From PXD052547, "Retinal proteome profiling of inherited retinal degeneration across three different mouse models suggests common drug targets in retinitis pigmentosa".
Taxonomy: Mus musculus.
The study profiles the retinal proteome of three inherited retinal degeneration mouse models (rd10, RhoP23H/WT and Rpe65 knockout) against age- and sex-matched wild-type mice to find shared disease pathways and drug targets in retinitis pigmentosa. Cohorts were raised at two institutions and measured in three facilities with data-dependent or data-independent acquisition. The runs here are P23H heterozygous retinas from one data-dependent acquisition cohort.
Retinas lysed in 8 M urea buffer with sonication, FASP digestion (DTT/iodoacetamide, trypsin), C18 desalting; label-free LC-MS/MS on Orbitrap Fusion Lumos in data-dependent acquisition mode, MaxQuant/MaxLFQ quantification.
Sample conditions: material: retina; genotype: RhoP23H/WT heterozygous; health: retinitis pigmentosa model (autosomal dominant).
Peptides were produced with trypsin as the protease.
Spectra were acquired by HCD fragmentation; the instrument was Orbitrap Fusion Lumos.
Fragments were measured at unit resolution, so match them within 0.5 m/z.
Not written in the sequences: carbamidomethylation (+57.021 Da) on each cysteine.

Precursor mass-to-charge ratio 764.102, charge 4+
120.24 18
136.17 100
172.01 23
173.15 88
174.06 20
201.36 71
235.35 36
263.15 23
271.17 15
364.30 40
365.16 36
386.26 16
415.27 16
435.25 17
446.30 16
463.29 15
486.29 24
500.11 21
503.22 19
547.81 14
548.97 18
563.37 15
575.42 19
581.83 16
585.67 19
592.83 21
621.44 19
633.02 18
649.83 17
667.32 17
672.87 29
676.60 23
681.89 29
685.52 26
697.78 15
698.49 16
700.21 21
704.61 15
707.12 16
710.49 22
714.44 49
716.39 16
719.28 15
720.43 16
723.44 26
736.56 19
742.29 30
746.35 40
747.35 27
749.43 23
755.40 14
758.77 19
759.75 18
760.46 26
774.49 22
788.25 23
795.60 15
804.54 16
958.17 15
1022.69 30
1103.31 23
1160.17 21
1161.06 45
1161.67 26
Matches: {"SIYVGNVDYGATAEELEAHFHGCGSVNR selected as M+1": "70%", "SIYVGN(deam)VDYGATAEELEAHFHGCGSVNR": "5%"}
The 1 Da shift has two readings: isotope or deamidation.
Labelled peaks (top candidate):
120.24 18 Imm-F
136.17 100 Imm-Y
172.01 23 ?
173.15 88 a2
174.06 20 ?
201.36 71 b2
235.35 36 ?
263.15 23 ?
271.17 15 y2-H2O
364.30 40 b3
365.16 36 ?
386.26 16 ?
415.27 16 ?
435.25 17 ?
446.30 16 ?
463.29 15 b4
486.29 24 ?
500.11 21 ?
503.22 19 ?
547.81 14 ?
548.97 18 ?
563.37 15 ?
575.42 19 ?
581.83 16 ?
585.67 19 ?
592.83 21 ?
621.44 19 ?
633.02 18 ?
649.83 17 ?
667.32 17 ?
672.87 29 ?
676.60 23 ?
681.89 29 ?
685.52 26 ?
697.78 15 ?
698.49 16 ?
700.21 21 ?
704.61 15 ?
707.12 16 ?
710.49 22 ?
714.44 49 ?
716.39 16 b7-NH3
719.28 15 ?
720.43 16 ?
723.44 26 ?
736.56 19 ?
742.29 30 ?
746.35 40 ?
747.35 27 ?
749.43 23 y7
755.40 14 ?
758.77 19 ?
759.75 18 ?
760.46 26 ?
774.49 22 ?
788.25 23 ?
795.60 15 ?
804.54 16 ?
958.17 15 ?
1022.69 30 ?
1103.31 23 y20^2
1160.17 21 ?
1161.06 45 ?
1161.67 26 ?